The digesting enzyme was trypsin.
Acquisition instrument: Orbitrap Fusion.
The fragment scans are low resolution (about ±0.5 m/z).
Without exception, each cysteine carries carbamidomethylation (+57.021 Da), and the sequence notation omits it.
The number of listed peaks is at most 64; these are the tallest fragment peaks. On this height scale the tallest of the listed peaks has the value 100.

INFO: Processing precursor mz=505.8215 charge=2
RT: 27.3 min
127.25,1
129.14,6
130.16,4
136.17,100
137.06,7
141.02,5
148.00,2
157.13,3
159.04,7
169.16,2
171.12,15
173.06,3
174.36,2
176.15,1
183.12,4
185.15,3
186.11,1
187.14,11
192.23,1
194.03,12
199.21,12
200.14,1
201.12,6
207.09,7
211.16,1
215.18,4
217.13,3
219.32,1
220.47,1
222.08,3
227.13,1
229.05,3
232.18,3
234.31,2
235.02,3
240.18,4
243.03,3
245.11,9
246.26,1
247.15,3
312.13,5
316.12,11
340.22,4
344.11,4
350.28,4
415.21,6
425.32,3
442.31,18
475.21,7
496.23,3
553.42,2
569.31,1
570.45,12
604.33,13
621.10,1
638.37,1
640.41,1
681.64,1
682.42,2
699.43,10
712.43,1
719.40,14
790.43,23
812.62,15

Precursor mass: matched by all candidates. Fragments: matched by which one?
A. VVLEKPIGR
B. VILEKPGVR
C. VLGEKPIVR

Answer: A

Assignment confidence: high
What each peak is:
232.18: y2 +GR
442.31: y4 +PI
570.45: y5 +K
699.43: y6 +E
350.28: y6^2
812.62: y7 +L
199.21: b2 +VV
312.13: b3 +L
157.13: y1-H2O
215.18: y2-NH3
425.32: y4-NH3
553.42: y5-NH3
171.12: a2